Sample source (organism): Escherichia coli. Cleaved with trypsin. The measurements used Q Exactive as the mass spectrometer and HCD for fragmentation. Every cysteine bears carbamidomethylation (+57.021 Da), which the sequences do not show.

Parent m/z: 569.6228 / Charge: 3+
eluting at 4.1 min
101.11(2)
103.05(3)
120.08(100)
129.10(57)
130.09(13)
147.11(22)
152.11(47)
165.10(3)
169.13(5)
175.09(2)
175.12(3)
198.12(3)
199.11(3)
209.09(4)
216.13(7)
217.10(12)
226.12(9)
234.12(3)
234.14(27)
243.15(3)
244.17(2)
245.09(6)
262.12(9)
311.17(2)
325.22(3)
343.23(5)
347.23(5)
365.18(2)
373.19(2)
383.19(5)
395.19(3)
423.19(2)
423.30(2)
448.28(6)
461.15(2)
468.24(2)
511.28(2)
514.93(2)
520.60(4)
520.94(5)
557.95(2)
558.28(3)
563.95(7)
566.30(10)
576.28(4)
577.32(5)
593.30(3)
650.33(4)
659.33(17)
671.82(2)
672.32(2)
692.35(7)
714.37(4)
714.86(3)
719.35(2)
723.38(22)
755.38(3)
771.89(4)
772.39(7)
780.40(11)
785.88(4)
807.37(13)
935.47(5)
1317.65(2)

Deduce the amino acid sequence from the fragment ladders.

The precursor is at m/z 569.6228, its charge is 3+, and its neutral mass is 1705.847 Da.

Reading from the C-terminal end, the y series starts at water plus a proton (19.018):
y1 147.11: +128.09 = K
y2 234.14: +87.03 = S
y3 347.23: +113.09 = L/I
y4 448.28: +101.05 = T
y5 577.32: +129.04 = E
y6 692.35: +115.03 = D
y7 807.37: +115.02 = D
y8 935.47: +128.10 = K
y ion 1317.65: +382.18 = an open gap
End of the y ladder to MH+: 389.20 = an open gap

The b ladder begins at 1.007 (a proton) and is read from the N-terminus:
b2 262.12: +261.11 = a gap, perhaps F + N
b ion 576.28: +314.16 = a gap, perhaps K + W
b ion 772.39: +196.11 = a gap, perhaps P + V

Across the two ladders, b 262.12 to the complement of y 1317.65: 128.09 = K
Across the two ladders, b 576.28 to the complement of y 1317.65: 186.07 = a gap, perhaps W, or A + D, or E + G

What the steps support is <261.11>K<186.07><196.11>KDDETLSK; they leave the rest open. L stands for leucine or isoleucine, which have the same mass.

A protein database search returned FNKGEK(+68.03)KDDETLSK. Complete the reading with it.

- FN: calculated 261.111, observed 261.11
- GE: calculated 186.064, observed 186.07
- K(+68.03): calculated 196.121, observed 196.11
Peptide mass: 1705.852 Da (calculated).

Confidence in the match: 0.99
What each peak is: 147.11 = y1, 234.14 = y2, 347.23 = y3, 448.28 = y4, 577.32 = y5, 692.35 = y6, 807.37 = y7, 935.47 = y8, 468.24 = y8^2, 566.30 = y9^2, 1317.65 = y11, 659.33 = y11^2, 723.38 = y12^2, 780.40 = y13^2, 520.60 = y13^3, 262.12 = b2, 576.28 = b5, 772.39 = b6, 129.10 = y1-H2O, 130.09 = y1-NH3, 216.13 = y2-H2O, 650.33 = y11-H2O^2, 714.37 = y12-H2O^2, 714.86 = y12-NH3^2, 245.09 = b2-NH3, 373.19 = b3-NH3, 755.38 = b6-NH3, 671.82 = b11-H2O^2, 234.12 = a2, 563.95 = prec-NH3^3, 243.15 = int(NK), 325.22 = int(K(+68.03)K), 365.18 = int(GEK(+68.03)-H2O), 383.19 = int(GEK(+68.03)), 461.15 = int(DDET), 511.28 = int(KGEK(+68.03)), 101.11 = K immonium, 120.08 = F immonium, 520.94 = y13^3 13C, 672.32 = b11-H2O^2 13C